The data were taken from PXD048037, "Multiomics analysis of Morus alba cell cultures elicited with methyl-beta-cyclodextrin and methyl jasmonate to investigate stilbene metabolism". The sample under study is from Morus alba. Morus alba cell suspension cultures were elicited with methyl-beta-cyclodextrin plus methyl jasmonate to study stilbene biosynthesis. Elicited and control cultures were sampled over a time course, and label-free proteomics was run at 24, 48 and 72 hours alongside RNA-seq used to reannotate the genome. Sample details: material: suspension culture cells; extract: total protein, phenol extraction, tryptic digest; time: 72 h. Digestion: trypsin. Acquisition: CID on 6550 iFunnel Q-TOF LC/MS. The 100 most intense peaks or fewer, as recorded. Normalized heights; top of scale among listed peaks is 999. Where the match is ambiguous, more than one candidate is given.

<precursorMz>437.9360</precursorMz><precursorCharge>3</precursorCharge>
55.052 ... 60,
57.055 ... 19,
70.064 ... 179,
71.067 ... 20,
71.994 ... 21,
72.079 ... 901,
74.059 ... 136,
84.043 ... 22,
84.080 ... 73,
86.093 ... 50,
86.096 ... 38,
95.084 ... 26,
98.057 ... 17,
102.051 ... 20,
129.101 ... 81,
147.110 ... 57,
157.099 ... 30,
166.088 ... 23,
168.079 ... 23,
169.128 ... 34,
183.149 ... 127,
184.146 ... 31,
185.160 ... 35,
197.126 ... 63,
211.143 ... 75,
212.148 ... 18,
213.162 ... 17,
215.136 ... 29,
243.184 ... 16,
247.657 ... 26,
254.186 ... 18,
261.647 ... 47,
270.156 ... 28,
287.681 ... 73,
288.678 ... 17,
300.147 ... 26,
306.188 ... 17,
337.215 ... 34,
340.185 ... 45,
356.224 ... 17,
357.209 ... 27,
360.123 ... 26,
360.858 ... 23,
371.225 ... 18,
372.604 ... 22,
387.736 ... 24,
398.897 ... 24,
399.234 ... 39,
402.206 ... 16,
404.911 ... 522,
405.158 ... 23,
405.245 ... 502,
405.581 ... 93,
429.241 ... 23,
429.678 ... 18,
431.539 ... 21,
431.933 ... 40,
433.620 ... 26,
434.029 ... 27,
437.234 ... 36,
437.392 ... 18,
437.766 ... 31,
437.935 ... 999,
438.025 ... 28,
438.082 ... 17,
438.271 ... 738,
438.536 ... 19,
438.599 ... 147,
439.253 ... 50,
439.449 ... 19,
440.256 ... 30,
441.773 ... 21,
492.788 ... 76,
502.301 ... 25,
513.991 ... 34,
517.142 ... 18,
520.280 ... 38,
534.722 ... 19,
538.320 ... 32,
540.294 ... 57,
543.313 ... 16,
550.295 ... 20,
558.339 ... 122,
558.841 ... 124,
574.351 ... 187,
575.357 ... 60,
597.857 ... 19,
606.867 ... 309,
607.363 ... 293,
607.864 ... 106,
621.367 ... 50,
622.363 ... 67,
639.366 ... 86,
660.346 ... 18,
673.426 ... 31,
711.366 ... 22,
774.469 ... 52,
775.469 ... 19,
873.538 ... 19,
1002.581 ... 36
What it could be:
#1 IPVTEVEIKRK [40%]
Measured neutral mass: 1310.786 Da
Interpreted peaks: immonium P at 70.06, immonium P M+1 at 71.07, immonium V at 72.08, y1 2+ at 74.06, immonium E-H2O at 84.04, immonium K-NH3 at 84.08, immonium L/I at 86.10, y1-H2O at 129.10, y1 at 147.11, a2 at 183.15, int. PV at 197.13, b2 at 211.14, b2 M+1 at 212.15, y5 2+ at 337.22, int. EIK at 371.23, prec-H2O 3+ at 431.93, prec 3+ at 437.94, prec 3+ M+1 at 438.27, y8-H2O 2+ at 492.79, b5 at 540.29, b6 at 639.37, y5 at 673.43, y8 at 1002.58